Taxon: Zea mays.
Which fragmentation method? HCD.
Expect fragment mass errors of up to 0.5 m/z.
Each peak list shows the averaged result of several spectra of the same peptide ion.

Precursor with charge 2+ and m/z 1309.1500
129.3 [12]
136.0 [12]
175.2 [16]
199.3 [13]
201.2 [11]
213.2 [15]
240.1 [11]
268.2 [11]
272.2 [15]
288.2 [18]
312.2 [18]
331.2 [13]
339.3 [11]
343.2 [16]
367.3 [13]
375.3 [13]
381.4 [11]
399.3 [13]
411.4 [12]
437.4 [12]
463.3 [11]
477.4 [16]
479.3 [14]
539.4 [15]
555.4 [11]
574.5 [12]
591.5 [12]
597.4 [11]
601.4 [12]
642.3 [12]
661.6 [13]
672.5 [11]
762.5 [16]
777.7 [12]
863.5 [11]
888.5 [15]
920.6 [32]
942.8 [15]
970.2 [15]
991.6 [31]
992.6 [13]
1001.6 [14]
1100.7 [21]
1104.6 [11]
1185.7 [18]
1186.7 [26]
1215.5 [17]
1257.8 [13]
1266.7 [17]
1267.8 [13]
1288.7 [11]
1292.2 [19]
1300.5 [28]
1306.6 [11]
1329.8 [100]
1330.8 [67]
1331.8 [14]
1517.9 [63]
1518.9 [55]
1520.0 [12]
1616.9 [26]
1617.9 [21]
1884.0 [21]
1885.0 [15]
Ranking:
* AAEAFEDPGLVGMPQIAGTTALSNTR (near certain, 99%)
Molecular formula: C112H181N31O39S
Monoisotopic mass: 2616.2854 Da
Share of listed intensity explained: 57%
Residues the ladder does not order: A1-E3, F5-D7, P8-G9, G12-M13, P14-Q15, A21-L22, S23-T25
Peaks accounted for:
129.3 [12] "none"
136.0 [12] "none"
175.2 [16] "y1"
199.3 [13] "none"
201.2 [11] "none"
213.2 [15] "none"
240.1 [11] "none"
268.2 [11] "none"
272.2 [15] "b3"
288.2 [18] "none"
312.2 [18] "none"
331.2 [13] "none"
339.3 [11] "none"
343.2 [16] "b4"
367.3 [13] "none"
375.3 [13] "none"
381.4 [11] "none"
399.3 [13] "none"
411.4 [12] "none"
437.4 [12] "none"
463.3 [11] "none"
477.4 [16] "y4"
479.3 [14] "none"
539.4 [15] "none"
555.4 [11] "none"
574.5 [12] "none"
591.5 [12] "none"
597.4 [11] "none"
601.4 [12] "b6-H2O"
642.3 [12] "none"
661.6 [13] "y6"
672.5 [11] "none"
762.5 [16] "y7"
777.7 [12] "none"
863.5 [11] "y8"
888.5 [15] "b9"
920.6 [32] "y9"
942.8 [15] "y19++"
970.2 [15] "none"
991.6 [31] "y10"
992.6 [13] "y10 isotope"
1001.6 [14] "b10"
1100.7 [21] "b11"
1104.6 [11] "y11"
1185.7 [18] "none"
1186.7 [26] "none"
1215.5 [17] "none"
1257.8 [13] "none"
1266.7 [17] "none"
1267.8 [13] "none"
1288.7 [11] "b13"
1292.2 [19] "none"
1300.5 [28] "p-H2O++"
1306.6 [11] "none"
1329.8 [100] "y13"
1330.8 [67] "y13 isotope"
1331.8 [14] "none"
1517.9 [63] "y15"
1518.9 [55] "y15 isotope"
1520.0 [12] "none"
1616.9 [26] "y16"
1617.9 [21] "y16 isotope"
1884.0 [21] "y19"
1885.0 [15] "y19 isotope"